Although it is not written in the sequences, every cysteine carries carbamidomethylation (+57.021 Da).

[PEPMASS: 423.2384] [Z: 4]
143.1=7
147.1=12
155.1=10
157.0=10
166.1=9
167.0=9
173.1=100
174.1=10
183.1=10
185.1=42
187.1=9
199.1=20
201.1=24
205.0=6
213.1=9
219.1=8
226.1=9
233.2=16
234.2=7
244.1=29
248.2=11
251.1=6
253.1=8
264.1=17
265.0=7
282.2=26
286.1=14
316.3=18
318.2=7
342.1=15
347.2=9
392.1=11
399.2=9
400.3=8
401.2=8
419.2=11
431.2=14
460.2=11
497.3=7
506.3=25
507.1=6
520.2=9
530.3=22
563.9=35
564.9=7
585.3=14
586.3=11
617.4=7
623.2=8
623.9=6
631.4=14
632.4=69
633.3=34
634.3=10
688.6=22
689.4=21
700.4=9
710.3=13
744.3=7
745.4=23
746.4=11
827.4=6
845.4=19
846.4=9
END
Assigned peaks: 173.1 = a2, 632.4 = y10(2+), 185.1 = y1, 563.9 = y9(2+), 633.3 = y5, 282.2 = y2, 506.3 = y8(2+), 201.1 = b2, 745.4 = y12(2+), 845.4 = y7 or b7, 286.1 = a3, 419.2 = y3, 183.1 = b2-H2O, 634.3 = y5 13C, 520.2 = y4, 167.0 = y1-H2O, 401.2 = y3-H2O, 744.3 = b13-H2O(2+)
Assignment: TVIIHDR[Label:13C(6)15N(4)]PDITHPR[Label:13C(6)15N(4)] (prob. 99%)
Calculated mass: 1688.9225 Da
Error: +1.2 ppm
Bond coverage: 9 of 13
Protein: SAFB-like transcription modulator (SLTM, Q9NWH9)
Residues: 855-868
Neutral mass: 1688.924 Da

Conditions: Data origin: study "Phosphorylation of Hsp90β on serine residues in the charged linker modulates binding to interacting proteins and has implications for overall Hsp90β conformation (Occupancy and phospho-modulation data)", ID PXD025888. The sample material stems from Homo sapiens. The instrument in this experiment was Orbitrap Fusion. Expect fragment mass errors of up to 0.5 m/z.